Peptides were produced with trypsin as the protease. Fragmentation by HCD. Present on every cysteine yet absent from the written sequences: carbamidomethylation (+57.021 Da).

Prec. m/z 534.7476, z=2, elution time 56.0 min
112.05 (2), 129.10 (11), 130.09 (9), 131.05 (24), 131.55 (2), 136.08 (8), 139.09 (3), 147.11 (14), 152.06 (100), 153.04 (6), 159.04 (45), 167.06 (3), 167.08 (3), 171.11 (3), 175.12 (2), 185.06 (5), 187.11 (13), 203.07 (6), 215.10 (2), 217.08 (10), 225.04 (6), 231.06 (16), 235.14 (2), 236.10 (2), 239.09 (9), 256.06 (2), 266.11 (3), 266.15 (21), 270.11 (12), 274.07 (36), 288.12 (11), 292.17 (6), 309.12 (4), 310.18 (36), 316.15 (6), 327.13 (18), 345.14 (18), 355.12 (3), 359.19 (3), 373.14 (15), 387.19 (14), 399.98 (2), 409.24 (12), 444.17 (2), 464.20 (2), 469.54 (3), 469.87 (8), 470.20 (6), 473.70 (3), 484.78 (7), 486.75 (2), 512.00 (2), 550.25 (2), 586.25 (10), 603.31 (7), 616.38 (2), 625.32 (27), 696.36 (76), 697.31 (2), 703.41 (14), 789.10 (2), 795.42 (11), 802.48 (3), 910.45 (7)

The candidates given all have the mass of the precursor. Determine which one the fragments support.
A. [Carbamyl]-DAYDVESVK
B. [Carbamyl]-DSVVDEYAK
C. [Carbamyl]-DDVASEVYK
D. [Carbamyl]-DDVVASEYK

[Carbamyl]-DDVASEVYK, choice C. Matched b and y ion counts: 3 for A, 4 for B, 11 for C and 8 for D.

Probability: 0.99
Assignments: y1 147.11 | y2 310.18 | y3 409.24 | y5 625.32 | y6 696.36 | y7 795.42 | y8 910.45 | b1 159.04 | b2 274.07 | b3 373.14 | b4 444.17 | y1-H2O 129.10 | y1-NH3 130.09 | y2-H2O 292.17 | b2-H2O 256.06 | b3-H2O 355.12 | a1 131.05 | a3 345.14 | internal-VA 171.11 | internal-DV-CO 187.11 | internal-DV 215.10 | internal-SE 217.08 | internal-ASE-H2O 270.11 | internal-ASE 288.12 | internal-SEV 316.15 | internal-VASE 387.19 | immonium Y 136.08